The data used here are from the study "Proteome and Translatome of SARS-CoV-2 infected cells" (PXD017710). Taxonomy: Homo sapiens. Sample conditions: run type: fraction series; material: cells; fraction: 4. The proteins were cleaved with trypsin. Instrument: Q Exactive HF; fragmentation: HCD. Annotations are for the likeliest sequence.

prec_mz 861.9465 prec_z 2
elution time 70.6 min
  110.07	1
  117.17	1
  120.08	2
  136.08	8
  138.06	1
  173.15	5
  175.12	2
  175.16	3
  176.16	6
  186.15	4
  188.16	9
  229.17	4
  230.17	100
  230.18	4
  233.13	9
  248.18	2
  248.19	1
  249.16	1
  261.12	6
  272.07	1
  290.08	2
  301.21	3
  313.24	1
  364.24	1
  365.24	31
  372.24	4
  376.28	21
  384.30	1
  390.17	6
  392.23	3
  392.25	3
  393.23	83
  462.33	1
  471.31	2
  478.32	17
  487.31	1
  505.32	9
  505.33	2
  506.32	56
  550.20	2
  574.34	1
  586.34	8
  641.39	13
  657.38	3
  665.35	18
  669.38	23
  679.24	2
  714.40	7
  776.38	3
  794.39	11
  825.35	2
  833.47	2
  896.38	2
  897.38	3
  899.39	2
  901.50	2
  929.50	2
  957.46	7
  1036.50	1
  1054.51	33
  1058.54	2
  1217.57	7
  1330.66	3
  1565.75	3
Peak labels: 376.28: y1 +K[TMT6plex]; 505.32: y2 +E; 665.35: y3 +C[Carbamidomethyl]; 794.39: y4 +E; 957.46: y5 +Y; 1054.51: y6 +P; 1217.57: y7 +Y; 1330.66: y8 +L; 393.23: b1 +[TMT6plex]-Y; 506.32: b2 +L; 669.38: b3 +Y; 929.50: b5 +PY; 1058.54: b6 +E; 487.31: y2-H2O; 776.38: y4-H2O; 1036.50: y6-H2O; 365.24: a1; 478.32: a2; 641.39: a3; 901.50: a5; 233.13: internal-YP-CO; 261.12: internal-YP; 272.07: internal-EC[Carbamidomethyl]-H2O; 290.08: internal-EC[Carbamidomethyl]; 390.17: internal-PYE; 550.20: internal-PYEC[Carbamidomethyl]; 679.24: internal-PYEC[Carbamidomethyl]E; 136.08: Y immonium; 230.17: tag ion
Sequence: [TMT6plex]-YLYPYEC[Carbamidomethyl]EK[TMT6plex] (99%)
Monoisotopic mass: 1721.8740 Da
Matched intensity: 83%
Cleavages seen: 8 of 8
Organism: Homo sapiens
Residues the ladder does not order: none